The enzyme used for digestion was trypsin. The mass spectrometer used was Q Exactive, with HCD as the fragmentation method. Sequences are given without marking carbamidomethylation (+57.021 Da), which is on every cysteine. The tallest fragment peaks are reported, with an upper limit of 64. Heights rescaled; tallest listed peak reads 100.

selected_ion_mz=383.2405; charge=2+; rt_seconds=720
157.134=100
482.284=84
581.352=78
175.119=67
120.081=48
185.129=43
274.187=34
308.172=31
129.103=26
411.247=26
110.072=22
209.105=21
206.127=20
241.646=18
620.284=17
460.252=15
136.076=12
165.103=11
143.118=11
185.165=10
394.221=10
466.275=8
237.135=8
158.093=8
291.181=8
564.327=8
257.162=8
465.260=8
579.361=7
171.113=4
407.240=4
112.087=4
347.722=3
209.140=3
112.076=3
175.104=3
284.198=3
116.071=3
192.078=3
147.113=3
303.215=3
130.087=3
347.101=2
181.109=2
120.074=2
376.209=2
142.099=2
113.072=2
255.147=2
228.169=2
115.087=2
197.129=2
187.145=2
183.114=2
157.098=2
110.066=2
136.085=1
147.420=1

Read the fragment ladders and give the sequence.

The precursor m/z of 383.2405 at charge 2+ translates to a neutral mass of 764.466 Da.

In the y series, reading runs from the C-terminus and begins at water plus a proton (19.018):
y1 175.119: +156.101 = R
y2 274.187: +99.068 = V
y3 411.247: +137.060 = H
y4 482.284: +71.037 = A
y5 581.352: +99.068 = V
Delta mass, final y ion to intact peptide (MH+): 184.12 = a gap that could be A + L/I

Here is the b series, read from the N-terminus and starting from a proton (1.007):
b2 185.129: +184.122 = a gap that could be A + L/I
b3 284.198: +99.069 = V

So far the sequence reads [184.122 Da]VAHVR, with masses in place of the unread parts.

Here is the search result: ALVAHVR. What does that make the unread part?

The gap of 184.122 is AL, calculated 184.121.
Whole peptide: calculated 764.466 Da, measured 764.466.

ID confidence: 99%
Fragment annotation: H immonium at 110.072, R-NH3 immonium at 112.087, internal-VA-CO at 143.118, a2 at 157.134, y1-NH3 at 158.093, internal-VA at 171.113, y1 at 175.119, internal-AH-CO at 181.109, b2 at 185.129, internal-AH at 209.105, internal-HV-CO at 209.140, internal-HV at 237.135, y4++ at 241.646, y2-NH3 at 257.162, y2 at 274.187, b3 at 284.198, y5++ at 291.181, internal-VAH at 308.172, y6++ at 347.722, y3-NH3 at 394.221, internal-VAHV at 407.240, y3 at 411.247, y4-NH3 at 465.260, y4 at 482.284, y5-NH3 at 564.327, y5 at 581.352